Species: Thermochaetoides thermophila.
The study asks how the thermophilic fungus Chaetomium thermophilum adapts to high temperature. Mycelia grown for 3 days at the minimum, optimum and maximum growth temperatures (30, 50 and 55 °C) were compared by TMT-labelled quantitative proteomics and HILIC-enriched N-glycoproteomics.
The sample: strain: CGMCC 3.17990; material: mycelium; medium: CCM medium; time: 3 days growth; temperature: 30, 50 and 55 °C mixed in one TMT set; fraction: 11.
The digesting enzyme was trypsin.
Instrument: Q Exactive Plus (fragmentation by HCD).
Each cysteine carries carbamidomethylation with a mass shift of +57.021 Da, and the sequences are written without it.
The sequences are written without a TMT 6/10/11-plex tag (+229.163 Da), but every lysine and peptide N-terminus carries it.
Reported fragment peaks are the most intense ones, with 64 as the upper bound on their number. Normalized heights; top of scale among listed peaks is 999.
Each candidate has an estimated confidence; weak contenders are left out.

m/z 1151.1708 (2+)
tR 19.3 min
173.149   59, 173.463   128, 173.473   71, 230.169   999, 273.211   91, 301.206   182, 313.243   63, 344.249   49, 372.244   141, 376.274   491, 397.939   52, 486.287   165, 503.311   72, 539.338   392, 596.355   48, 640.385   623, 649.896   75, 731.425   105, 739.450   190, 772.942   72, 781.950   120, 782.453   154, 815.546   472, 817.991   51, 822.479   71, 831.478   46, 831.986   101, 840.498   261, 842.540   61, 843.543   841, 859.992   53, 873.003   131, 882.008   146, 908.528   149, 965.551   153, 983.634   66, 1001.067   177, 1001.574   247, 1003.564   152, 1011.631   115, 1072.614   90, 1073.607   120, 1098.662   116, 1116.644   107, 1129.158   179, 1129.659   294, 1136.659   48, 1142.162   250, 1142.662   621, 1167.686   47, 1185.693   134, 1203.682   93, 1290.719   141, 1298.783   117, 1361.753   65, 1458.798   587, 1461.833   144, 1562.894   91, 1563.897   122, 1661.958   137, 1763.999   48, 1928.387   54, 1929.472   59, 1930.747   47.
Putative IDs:
#1 AANKPASSLYTVTYK (confidence 99%)
Modified residues: only the fixed ones
Formula: C97[13C]12H176N21[15N]3O29
Calculated mass: 2300.3349 Da
Matched intensity: 85%
Source protein: Putative 60S ribosomal protein (CTHT_0070250, G0SHJ6)
Stretches of unproven order: none
Fragment assignments:
173.149   59 = ?, 173.463   128 = ?, 173.473   71 = ?, 230.169   999 = tag ion, 273.211   91 = a1, 301.206   182 = b1, 313.243   63 = ?, 344.249   49 = a2, 372.244   141 = b2, 376.274   491 = y1, 397.939   52 = ?, 486.287   165 = b3, 503.311   72 = ?, 539.338   392 = y2, 596.355   48 = ?, 640.385   623 = y3, 649.896   75 = b9^2+, 731.425   105 = b10^2+, 739.450   190 = y4, 772.942   72 = b11-H2O^2+, 781.950   120 = b11^2+, 782.453   154 = b11^2+ isotope, 815.546   472 = a4, 817.991   51 = ?, 822.479   71 = y5-H2O, 831.478   46 = b12^2+, 831.986   101 = ?, 840.498   261 = y5, 842.540   61 = ?, 843.543   841 = b4, 859.992   53 = ?, 873.003   131 = b13-H2O^2+, 882.008   146 = b13^2+, 908.528   149 = y12^2+, 965.551   153 = y13^2+, 983.634   66 = a6, 1001.067   177 = y14^2+, 1001.574   247 = y14^2+ isotope, 1003.564   152 = y6, 1011.631   115 = b6, 1072.614   90 = ?, 1073.607   120 = ?, 1098.662   116 = b7, 1116.644   107 = y7, 1129.158   179 = ?, 1129.659   294 = ?, 1136.659   48 = ?, 1142.162   250 = prec-H2O^2+, 1142.662   621 = prec-NH3^2+, 1167.686   47 = b8-H2O, 1185.693   134 = b8, 1203.682   93 = y8, 1290.719   141 = y9, 1298.783   117 = b9, 1361.753   65 = y10, 1458.798   587 = y11, 1461.833   144 = b10, 1562.894   91 = b11, 1563.897   122 = b11 isotope, 1661.958   137 = b12, 1763.999   48 = ?, 1928.387   54 = ?, 1929.472   59 = ?, 1930.747   47 = ?.